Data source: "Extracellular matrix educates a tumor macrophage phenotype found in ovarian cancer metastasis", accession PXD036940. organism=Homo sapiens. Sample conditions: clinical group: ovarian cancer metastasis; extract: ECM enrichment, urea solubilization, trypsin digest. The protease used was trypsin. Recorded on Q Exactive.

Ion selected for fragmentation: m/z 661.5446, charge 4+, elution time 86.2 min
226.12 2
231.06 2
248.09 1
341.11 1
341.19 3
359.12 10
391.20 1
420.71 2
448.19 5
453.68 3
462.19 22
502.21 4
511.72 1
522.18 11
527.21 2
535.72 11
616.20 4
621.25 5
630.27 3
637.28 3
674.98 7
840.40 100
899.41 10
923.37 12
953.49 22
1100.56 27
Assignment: DDQYVPQC(+57.02)DDLGHFIPLQ(+0.98)C(+57.02)HGK
ID confidence: very likely
Alternatives: nothing close
Modified residues: carbamidomethylation on C8, deamidation on Q18 and carbamidomethylation on C19
Share of listed intensity explained: 77%
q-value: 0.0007
From protein: Nidogen-2 (NID2, Q14112)
Location: 1036-1057
Taxon: Homo sapiens
Annotation: y7 (840.40); y9 (1100.56); y8 (953.49); b4 (522.18); b3 (359.12); y15(2+) (899.41); y17(3+) (674.98); b5 (621.25); int(PQC(+57.02)DD) (616.20); int(PLQ(+0.98)C(+57.02)H) (637.28); y5 (630.27); y3 (341.19); b2 (231.06); int(PQ) (226.12); y7(2+) (420.71); int(QYV) (391.20); b3-H2O (341.11)